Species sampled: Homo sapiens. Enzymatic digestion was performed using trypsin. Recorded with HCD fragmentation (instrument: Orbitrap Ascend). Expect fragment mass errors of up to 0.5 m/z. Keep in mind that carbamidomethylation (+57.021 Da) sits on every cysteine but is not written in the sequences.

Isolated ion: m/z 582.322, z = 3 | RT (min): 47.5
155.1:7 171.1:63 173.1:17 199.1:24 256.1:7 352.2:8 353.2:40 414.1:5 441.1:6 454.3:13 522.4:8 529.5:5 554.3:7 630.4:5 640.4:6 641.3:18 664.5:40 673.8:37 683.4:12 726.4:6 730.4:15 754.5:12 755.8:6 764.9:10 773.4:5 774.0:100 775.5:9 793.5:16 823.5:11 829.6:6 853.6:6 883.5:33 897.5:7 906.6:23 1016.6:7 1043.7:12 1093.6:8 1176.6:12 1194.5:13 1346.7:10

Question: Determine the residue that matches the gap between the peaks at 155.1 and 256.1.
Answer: Observed difference: 101.0. Matching residue: threonine (T). Residue mass: 101.0.

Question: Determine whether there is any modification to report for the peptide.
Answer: Yes. Present: a heavy SILAC label on K16.

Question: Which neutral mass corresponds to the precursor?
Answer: M = (m/z − 1.00728) × 3 = 1743.944 Da.

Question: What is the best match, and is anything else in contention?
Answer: VVSISSEHLEPITPTK(+8.01) - confident, 99%

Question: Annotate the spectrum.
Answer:
| m/z | ion |
|---|---|
| 155.1 | y1+ |
| 171.1 | a2+ |
| 199.1 | b2+ |
| 256.1 | y2+ |
| 353.2 | y3+ |
| 454.3 | y4+ |
| 522.4 | y9++ |
| 630.4 | y11++ |
| 664.5 | y6+ |
| 673.8 | y12++ |
| 730.4 | y13++ |
| 764.9 | y14-H2O++ |
| 774.0 | y14++ |
| 775.5 | y7-H2O+ |
| 793.5 | y7+ |
| 823.5 | y15++ |
| 906.6 | y8+ |
| 1043.7 | y9+ |
| 1346.7 | y12+ |

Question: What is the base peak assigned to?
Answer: The m/z 774.0 peak is y14++, meaning the last 14 residues (SISSEHLEPITPTK), charge 2+.

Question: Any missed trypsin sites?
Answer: None were missed.

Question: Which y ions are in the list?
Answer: y1, y2, y3, y4, y6, y7, y8, y9, y11, y12, y13, y14 and y15.